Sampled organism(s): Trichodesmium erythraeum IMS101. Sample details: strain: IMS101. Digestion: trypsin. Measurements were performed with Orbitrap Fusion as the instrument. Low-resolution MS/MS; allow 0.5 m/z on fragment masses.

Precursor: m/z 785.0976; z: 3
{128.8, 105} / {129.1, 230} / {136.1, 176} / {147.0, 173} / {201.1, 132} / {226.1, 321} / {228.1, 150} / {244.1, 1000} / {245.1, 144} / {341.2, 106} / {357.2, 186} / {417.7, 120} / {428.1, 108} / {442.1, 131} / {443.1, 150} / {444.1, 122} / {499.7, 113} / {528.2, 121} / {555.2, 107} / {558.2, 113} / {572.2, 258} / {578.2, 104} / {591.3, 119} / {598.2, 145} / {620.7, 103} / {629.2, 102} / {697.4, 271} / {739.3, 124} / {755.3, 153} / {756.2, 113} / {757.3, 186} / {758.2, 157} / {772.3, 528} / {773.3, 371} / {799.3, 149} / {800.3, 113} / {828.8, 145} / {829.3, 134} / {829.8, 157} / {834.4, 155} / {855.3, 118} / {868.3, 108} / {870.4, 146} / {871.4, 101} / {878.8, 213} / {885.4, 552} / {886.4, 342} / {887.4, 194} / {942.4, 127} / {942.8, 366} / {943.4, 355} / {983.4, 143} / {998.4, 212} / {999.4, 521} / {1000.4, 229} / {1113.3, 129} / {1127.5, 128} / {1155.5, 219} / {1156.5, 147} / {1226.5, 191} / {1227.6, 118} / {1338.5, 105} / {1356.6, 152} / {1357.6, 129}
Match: KSENIAEILEAGTYHVQILPK, secure
Mods: none; Intensity explained: 63%; Bonds covered: 15 of 20; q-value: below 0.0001; Protein: Peptidase-like (Tery_1891, Q114C7); Protein positions: 637-657; Organism: Trichodesmium erythraeum; Observed mass: 2352.271 Da; Stretches of unproven order: S2-I5, A6-E7, G12-T13
Fragment ions:
136.1 → Imm-Y
147.0 → y1
226.1 → y2-H2O
244.1 → y2
357.2 → y3
417.7 → y7++
442.1 → b4-NH3
443.1 → b8++
499.7 → b9++ or y8++
528.2 → y14+++
555.2 → b5-NH3 or b10-H2O++
572.2 → b5
578.2 → y10++
598.2 → y5
697.4 → y6
755.3 → b7-NH3
772.3 → b7
828.8 → b15++
834.4 → y7
878.8 → b16++
885.4 → b8
886.4 → b8 iso1
942.8 → b17++
998.4 → b9
999.4 → b18++
1113.3 → y20++
1127.5 → b10
1155.5 → y10
1156.5 → y10 iso1
1226.5 → y11
1227.6 → y11 iso1
1356.6 → b13
1357.6 → b13 iso1